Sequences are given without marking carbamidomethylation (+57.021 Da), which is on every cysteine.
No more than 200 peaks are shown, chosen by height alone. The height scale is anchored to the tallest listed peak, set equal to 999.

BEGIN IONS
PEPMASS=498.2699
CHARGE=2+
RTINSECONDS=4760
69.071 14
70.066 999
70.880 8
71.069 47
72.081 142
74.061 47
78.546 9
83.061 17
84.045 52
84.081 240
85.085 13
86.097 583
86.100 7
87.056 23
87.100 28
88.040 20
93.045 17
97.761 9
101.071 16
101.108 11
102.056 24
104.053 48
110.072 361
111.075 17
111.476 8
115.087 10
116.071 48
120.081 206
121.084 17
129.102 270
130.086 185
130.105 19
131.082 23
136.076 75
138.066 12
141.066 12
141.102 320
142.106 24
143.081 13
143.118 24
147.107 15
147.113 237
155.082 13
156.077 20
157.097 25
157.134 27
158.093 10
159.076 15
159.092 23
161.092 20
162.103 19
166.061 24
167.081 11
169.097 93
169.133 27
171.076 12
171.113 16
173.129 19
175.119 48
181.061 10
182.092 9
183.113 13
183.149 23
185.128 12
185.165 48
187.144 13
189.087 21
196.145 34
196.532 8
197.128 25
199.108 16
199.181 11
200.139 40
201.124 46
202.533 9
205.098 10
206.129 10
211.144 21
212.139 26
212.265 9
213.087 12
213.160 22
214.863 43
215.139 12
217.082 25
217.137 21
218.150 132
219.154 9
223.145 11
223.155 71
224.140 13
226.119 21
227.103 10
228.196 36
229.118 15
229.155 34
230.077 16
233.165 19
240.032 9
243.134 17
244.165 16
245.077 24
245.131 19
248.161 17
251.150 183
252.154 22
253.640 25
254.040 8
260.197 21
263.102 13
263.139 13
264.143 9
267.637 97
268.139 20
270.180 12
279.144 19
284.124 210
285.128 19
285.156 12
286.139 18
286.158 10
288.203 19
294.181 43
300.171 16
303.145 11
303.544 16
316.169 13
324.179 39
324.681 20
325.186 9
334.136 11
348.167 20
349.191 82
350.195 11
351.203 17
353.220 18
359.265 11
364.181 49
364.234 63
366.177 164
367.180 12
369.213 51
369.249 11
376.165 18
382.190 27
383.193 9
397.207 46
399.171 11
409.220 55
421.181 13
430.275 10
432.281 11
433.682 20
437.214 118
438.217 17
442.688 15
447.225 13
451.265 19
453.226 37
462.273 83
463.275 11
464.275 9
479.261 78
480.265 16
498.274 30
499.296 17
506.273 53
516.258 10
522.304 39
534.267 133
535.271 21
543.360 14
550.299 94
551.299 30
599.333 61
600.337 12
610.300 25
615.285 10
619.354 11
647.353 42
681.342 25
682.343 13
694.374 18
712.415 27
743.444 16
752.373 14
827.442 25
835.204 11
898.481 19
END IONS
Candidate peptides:
* PADIHLMAK, confident, 99%
Formula: C44H74N12O12S
Calculated mass: 994.5270 Da
Precursor mass error: -1.7 ppm
Explained intensity: 68%
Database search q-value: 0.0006
Source protein: Methionine--tRNA ligase (metG, P67578)
Position in protein: 263-271
Cleavage: one end was not made by the enzyme
Stretches of unproven order: none
What each peak is: 147.11 y1, 218.15 y2, 349.19 y3, 462.27 y4, 599.33 y5, 300.17 y5^2, 712.42 y6, 827.44 y7, 898.48 y8, 169.10 b2, 284.12 b3, 397.21 b4, 534.27 b5, 267.64 b5^2, 647.35 b6, 324.18 b6^2, 129.10 y1-18, 130.09 y1-17, 200.14 y2-18, 201.12 y2-17, 516.26 b5-18, 141.10 a2, 369.21 a4, 506.27 a5, 619.35 a6, 498.27 precursor^2, 217.14 int LM-28, 223.16 int IH-28, 229.12 int DI, 245.13 int LM, 251.15 int IH, 316.17 int LMA, 364.23 int IHL, 366.18 int DIH, 382.19 int HLM, 437.21 int ADIH, 453.23 int HLMA, 479.26 int DIHL, 70.07 immonium P, 84.08 immonium K-17, 86.10 immonium L/I, 88.04 immonium D, 101.11 immonium K, 104.05 immonium M, 110.07 immonium H, 71.07 immonium P+i, 85.09 immonium K-17+i, 87.10 immonium L/I+i, 111.08 immonium H+i, 130.11 y1-18+i, 142.11 a2+i, 219.15 y2+i, 252.15 int IH+i, 268.14 b5^2+i, 285.13 b3+i, 324.68 b6^2+i, 350.20 y3+i, 367.18 int DIH+i, 383.19 int HLM+i, 438.22 int ADIH+i, 463.28 y4+i, 480.27 int DIHL+i, 535.27 b5+i, 600.34 y5+i

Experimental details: Sample origin: Staphylococcus aureus. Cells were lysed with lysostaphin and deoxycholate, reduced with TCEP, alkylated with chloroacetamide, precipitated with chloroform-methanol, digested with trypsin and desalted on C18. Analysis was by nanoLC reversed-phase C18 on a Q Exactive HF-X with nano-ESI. The sample: strain: SA191REV (sequence type 239); material: cells; medium: LB. Digestion protease: trypsin.